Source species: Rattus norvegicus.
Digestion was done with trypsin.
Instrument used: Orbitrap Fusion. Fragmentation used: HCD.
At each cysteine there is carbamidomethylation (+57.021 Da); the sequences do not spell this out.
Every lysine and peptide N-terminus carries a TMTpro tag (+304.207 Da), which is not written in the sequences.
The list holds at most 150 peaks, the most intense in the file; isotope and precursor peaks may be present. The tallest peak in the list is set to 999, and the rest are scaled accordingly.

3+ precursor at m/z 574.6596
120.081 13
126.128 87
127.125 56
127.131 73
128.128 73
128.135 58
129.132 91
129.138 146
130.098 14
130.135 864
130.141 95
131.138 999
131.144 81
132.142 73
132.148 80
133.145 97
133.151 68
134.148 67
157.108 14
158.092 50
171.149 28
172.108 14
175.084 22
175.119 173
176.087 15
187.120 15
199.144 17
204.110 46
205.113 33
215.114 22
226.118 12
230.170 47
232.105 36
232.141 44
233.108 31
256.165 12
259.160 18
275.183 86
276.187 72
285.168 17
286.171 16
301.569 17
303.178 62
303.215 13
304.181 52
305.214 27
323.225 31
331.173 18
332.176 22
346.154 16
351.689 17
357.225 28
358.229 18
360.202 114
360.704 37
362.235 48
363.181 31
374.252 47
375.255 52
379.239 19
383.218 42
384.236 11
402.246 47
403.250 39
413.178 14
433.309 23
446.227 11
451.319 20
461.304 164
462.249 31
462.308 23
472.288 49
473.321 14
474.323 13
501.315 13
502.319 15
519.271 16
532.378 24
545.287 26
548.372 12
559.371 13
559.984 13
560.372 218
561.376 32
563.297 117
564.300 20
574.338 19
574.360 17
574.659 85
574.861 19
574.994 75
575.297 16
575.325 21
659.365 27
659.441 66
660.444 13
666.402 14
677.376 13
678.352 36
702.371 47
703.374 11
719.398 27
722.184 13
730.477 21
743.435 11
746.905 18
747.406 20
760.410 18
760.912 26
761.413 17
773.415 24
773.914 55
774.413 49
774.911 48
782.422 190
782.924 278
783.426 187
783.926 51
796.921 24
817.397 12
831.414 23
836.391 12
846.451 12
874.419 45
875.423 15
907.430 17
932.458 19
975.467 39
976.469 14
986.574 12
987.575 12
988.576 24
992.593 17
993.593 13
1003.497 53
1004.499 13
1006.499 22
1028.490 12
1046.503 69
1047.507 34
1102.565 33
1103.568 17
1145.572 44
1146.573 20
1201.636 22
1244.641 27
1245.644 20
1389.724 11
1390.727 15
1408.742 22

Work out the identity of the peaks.
reporter ion: 126.128
reporter ion: 127.125
reporter ion: 127.131
reporter ion: 128.128
reporter ion: 128.135
reporter ion: 129.132
reporter ion: 129.138
reporter ion: 130.135
reporter ion: 130.141
reporter ion: 131.138
reporter ion: 131.144
reporter ion: 132.142
reporter ion: 132.148
reporter ion: 133.145
reporter ion: 133.151
reporter ion: 134.148
y1-H2O: 157.108
y1-NH3: 158.092
int(VV-CO): 171.149
y1: 175.119
int(VV): 199.144
y2-NH3: 215.114
y2: 232.141
intact tag: 305.214
y3-NH3: 346.154
y6-NH3²⁺: 351.689
int(RTV): 357.225
y6²⁺: 360.202
y6²⁺ iso1: 360.704
b1: 362.235
y3: 363.181
a2: 433.309
y8²⁺: 446.227
b2: 461.304
y4: 462.249
b2 iso1: 462.308
a3: 532.378
y5-H2O: 545.287
b3: 560.372
b3 iso1: 561.376
y5: 563.297
y5 iso1: 564.300
p³⁺: 574.659
p³⁺ iso1: 574.994
p³⁺ iso2: 575.325
b4: 659.441
b4 iso1: 660.444
y6-NH3: 702.371
y6-NH3 iso1: 703.374
y6: 719.398
b5: 730.477
y7-NH3: 817.397
y8-NH3: 874.419
y8-NH3 iso1: 875.423
y9-NH3: 975.467
y9-NH3 iso1: 976.469
y10-NH3: 1046.503
y10-NH3 iso1: 1047.507
y11-NH3: 1145.572
y11-NH3 iso1: 1146.573
y12-NH3: 1244.641
y12-NH3 iso1: 1245.644

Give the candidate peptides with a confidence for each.
GVVVATGDRTVMGR (0.99)

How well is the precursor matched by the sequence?
By calculation the m/z is 574.6599, which means an error of -0.5 ppm.

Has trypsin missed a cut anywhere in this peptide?
The count is 1, after R9.